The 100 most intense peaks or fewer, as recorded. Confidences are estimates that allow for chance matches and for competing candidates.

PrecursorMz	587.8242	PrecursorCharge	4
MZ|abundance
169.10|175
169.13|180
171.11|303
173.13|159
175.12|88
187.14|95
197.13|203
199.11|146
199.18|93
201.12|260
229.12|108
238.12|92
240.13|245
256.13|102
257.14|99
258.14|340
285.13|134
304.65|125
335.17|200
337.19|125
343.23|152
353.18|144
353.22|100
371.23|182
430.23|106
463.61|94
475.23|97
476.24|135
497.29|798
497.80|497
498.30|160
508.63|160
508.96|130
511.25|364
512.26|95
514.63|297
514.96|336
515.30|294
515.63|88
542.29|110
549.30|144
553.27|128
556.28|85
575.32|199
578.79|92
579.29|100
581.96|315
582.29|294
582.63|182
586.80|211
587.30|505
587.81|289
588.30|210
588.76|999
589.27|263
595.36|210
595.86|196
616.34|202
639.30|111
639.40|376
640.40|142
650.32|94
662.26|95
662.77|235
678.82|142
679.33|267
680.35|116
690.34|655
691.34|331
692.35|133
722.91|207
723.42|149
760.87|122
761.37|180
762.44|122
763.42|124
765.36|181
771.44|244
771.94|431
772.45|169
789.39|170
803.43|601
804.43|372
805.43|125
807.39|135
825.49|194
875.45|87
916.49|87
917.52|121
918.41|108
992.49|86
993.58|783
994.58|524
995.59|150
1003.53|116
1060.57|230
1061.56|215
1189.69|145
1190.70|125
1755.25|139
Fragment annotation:
  639.40 y6
  825.49 y8
  993.58 y10
  497.29 y10++
  1189.69 y12
  595.36 y12++
  722.91 y15++
  771.44 y16++
  514.63 y16+++
  639.30 b8
  807.39 b10
  201.12 y2-NH3
  762.44 y16-H2O++
  789.39 b10-H2O
  238.12 int APS-H2O
  240.13 int APA
  256.13 int APS
  337.19 int PAPA
  353.18 int PGPT
  511.25 int PSTGPA
  549.30 int PGPTPV
  497.80 y10++ isotope
  498.30 y10++ 2nd isotope
  514.96 y16+++ isotope
  515.30 y16+++ 2nd isotope
  515.63 y16+++ 3rd isotope
  595.86 y12++ isotope
  640.40 y6 isotope
  771.94 y16++ isotope
  772.45 y16++ 2nd isotope
  994.58 y10 isotope
  995.59 y10 2nd isotope
  1190.70 y12 isotope
Rank 1: GAPSTGPAPAPGPTPVPASVPRPAAK (90%)
Modifications: none | Elemental formula: C105H170N30O31 | Precursor mass error: +1.2 ppm | Backbone bonds with an ion: 7 of 25 | Measured neutral mass: 2347.268 Da | Residues the ladder does not order: G1-A8, P9-A10, G12-T14, P15-V16, P17-A18, S19-V20, P21-K26
Probably co-isolated: IGSLIDVNQSK (2+), giving b2 171.11, b3 258.14, b4 371.23, y4 476.24, y5 575.32, y6 690.34, y10 1060.57

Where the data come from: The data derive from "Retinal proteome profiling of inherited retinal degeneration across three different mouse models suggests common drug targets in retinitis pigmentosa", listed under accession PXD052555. Sample source (organism): Mus musculus. Experimental condition: material: retina; genotype: Pde6b rd10 homozygous; health: retinitis pigmentosa model; time: postnatal day 38; setting: dark rearing to postnatal day 28, then cyclic light rearing for 9 days; sex: female. The proteins had been digested by trypsin. Tandem mass spectra were obtained on Q Exactive by means of HCD fragmentation.